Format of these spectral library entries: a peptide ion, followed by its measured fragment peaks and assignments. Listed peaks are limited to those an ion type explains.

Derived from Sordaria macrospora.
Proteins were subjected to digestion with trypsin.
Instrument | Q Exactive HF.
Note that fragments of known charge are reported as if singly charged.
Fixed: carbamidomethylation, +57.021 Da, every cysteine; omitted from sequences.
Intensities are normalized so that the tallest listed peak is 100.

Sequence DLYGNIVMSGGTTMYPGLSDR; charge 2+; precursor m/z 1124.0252
• 172.072 — 3 internal GN
• 175.119 — 39 y1
• 200.139 — 4 internal NI-CO
• 201.124 — 14 a2
• 221.092 — 2 internal YG
• 228.134 — 2 internal NI
• 229.118 — 11 b2
• 249.160 — 4 internal LY-CO
• 277.155 — 2 internal LY
• 285.156 — 12 internal GNI
• 290.146 — 4 y2
• 335.136 — 18 internal YGN
• 377.179 — 13 y3
• 384.222 — 3 internal GNIV
• 392.182 — 4 b3
• 448.218 — 9 internal LYGN
• 449.205 — 4 b4
• 546.221 — 11 b5-NH3
• 547.287 — 4 y5
• 563.246 — 13 b5
• 627.305 — 3 y6-NH3
• 644.338 — 100 y6
• 659.304 — 9 b6-NH3
• 676.327 — 22 b6
• 758.370 — 5 b7-NH3
• 775.392 — 3 b7
• 807.399 — 25 y7
• 938.435 — 8 y8
• 1039.490 — 7 y9
• 1140.548 — 2 y10
• 1197.556 — 8 y11
• 1254.584 — 16 y12
• 1341.612 — 34 y13
• 1454.623 — 2 y14-H2O
• 1472.647 — 22 y14
• 1571.716 — 20 y15
How sure: very strong

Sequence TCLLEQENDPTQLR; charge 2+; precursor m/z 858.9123
• 175.120 — 30 y1
• 234.091 — 10 a2
• 262.086 — 89 b2
• 288.203 — 14 y2
• 356.217 — 3 internal LLE
• 357.160 — 7 b3-H2O
• 371.193 — 2 internal LEQ
• 375.171 — 60 b3
• 387.207 — 6 internal CLL
• 488.255 — 8 b4
• 596.356 — 2 y5-H2O
• 597.343 — 2 y5-NH3
• 599.288 — 2 b5-H2O
• 614.363 — 100 y5
• 729.380 — 7 y6
• 843.432 — 13 y7
• 972.473 — 12 y8
• 1083.512 — 3 y9-NH3
• 1229.575 — 7 y10
• 1342.672 — 3 y11
How sure: very strong

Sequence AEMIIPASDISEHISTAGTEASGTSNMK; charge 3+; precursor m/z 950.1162
• 199.181 — 3 internal II-CO
• 201.087 — 57 b2
• 217.137 — 25 internal MI-CO
• 227.176 — 2 internal II
• 245.132 — 14 internal MI
• 256.130 — 2 internal PAS
• 261.092 — 4 internal EM
• 278.152 — 4 y2
• 304.134 — 3 a3
• 332.128 — 100 b3
• 356.164 — 3 internal EMI-H2O
• 358.216 — 3 internal MII
• 369.215 — 2 internal IPAS
• 371.156 — 14 internal PASD
• 374.174 — 6 internal EMI
• 392.197 — 5 y3
• 417.217 — 32 a4
• 445.212 — 65 b4
• 467.224 — 2 internal ISEH
• 479.229 — 7 y4
• 484.241 — 7 internal PASDI
• 530.301 — 7 a5
• 558.298 — 7 b5
• 571.273 — 2 internal PASDIS
• 580.277 — 3 y5
• 637.299 — 8 y6
• 724.333 — 9 y7
• 795.365 — 11 y8
• 924.409 — 4 y9
• 1025.456 — 2 y10
• 1082.484 — 12 y11
• 1146.032 — 5 y23^2
• 1153.518 — 7 y12
• 1254.567 — 4 y13
• 1323.591 — 2 y14-H2O
• 1341.598 — 23 y14
• 1454.679 — 8 y15
• 1591.737 — 7 y16
• 1807.803 — 3 y18
How sure: very strong